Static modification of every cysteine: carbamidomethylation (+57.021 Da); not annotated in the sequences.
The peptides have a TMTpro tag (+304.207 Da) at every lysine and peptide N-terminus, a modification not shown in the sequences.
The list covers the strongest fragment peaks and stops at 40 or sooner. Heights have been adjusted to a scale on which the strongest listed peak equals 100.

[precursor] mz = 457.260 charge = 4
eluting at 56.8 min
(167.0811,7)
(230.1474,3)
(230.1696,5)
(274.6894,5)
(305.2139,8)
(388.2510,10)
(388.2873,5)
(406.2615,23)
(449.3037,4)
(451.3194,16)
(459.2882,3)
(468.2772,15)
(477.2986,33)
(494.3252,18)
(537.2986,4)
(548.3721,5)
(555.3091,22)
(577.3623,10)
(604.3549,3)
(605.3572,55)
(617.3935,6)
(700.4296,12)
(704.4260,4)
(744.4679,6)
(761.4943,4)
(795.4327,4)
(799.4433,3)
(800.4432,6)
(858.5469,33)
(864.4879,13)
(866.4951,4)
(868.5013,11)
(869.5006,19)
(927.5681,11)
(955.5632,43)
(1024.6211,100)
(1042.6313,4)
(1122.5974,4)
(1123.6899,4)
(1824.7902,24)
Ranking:
1) TAQVPS(+79.97)PPRGK - 99%
Modifications: phosphorylation on S6; Intensity explained: 56%; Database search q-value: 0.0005; Protein's organism: Mus musculus
Annotation: y1 at 451.3194 | y4 at 761.4943 | y5 at 858.5469 | y7 at 1122.5974 | b1 at 406.2615 | b2 at 477.2986 | b3 at 605.3572 | b4 at 704.4260 | y4-NH3 at 744.4679 | y6-H3PO4 at 927.5681 | y7-H3PO4 at 1024.6211 | y8-H3PO4 at 1123.6899 | b2-H2O at 459.2882 | a2 at 449.3037 | a3 at 577.3623 | tag ion at 305.2139

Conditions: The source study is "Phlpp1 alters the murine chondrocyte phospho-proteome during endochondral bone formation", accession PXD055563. The sample originates from Mus musculus. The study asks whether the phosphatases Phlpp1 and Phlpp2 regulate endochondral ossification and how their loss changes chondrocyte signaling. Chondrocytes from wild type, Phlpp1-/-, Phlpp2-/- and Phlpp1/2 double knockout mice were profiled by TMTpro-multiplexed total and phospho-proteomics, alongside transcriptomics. Recorded for this sample: material: chondrocytes; extract: phosphopeptide enriched (Fe-NTA); fraction: 02. The protease here was trypsin. Which instrument? Orbitrap Fusion Lumos.